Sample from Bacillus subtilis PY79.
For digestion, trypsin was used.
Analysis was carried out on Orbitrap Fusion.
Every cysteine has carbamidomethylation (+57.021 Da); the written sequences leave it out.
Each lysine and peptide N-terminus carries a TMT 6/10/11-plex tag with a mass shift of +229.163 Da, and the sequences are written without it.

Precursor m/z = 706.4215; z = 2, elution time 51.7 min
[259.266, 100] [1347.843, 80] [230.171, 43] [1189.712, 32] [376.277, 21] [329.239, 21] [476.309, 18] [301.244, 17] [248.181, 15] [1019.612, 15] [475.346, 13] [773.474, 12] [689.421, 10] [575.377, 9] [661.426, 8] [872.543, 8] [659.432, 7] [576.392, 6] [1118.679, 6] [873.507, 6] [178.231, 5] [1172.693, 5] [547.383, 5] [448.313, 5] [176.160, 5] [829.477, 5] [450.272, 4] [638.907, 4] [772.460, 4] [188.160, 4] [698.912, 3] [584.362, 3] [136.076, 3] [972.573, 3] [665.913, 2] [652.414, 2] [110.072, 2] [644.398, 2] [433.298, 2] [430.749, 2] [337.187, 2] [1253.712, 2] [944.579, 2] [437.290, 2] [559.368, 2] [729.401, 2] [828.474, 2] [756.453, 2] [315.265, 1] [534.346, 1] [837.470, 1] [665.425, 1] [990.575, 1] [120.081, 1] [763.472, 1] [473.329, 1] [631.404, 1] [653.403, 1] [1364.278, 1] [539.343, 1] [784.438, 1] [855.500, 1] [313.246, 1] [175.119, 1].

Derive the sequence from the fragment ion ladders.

Precursor neutral mass is 1410.828 Da (m/z 706.4215, charge state 2+).

The y series goes from the C-terminus, and its starting value is water plus a proton (19.018):
y1 376.277: +357.259 = K(+229.16)
y2 475.346: +99.069 = V
y3 576.392: +101.046 = T
y5 837.470: +261.078 = maybe C(+57.02) + T, or M(+15.99) + N; order not shown
From the last y ion up to MH+: 574.37 = residues left unassigned

Take a proton (1.007) as the start and read the b series from the N-terminus:
b1 329.239: +328.232 = V with the terminal +229.16
b2 476.309: +147.070 = F
b3 575.377: +99.068 = V
b4 689.421: +114.044 = N

Given the precursor mass, the b ion at 689.421 and the y ion at 576.392 break bonds that are 147.03 apart: M(+15.99)

Spectrum assigned to VFVNM[Oxidation]TVK (calc. 1410.831 Da).

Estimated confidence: confident
Peak identities: {"120.081": "immonium F", "230.171": "intact tag", "301.244": "a1+", "329.239": "b1+", "376.277": "y1+", "448.313": "a2+", "475.346": "y2+", "476.309": "b2+", "547.383": "a3+", "559.368": "y3-NH3+", "575.377": "b3+", "576.392": "y3+", "659.432": "y4-CH4SO+", "661.426": "a4+", "689.421": "b4+", "772.460": "b5-CH4SO+", "773.474": "y5-CH4SO+", "837.470": "y5+", "872.543": "y6-CH4SO+", "873.507": "b6-CH4SO+", "972.573": "b7-CH4SO+", "1019.612": "y7-CH4SO+"}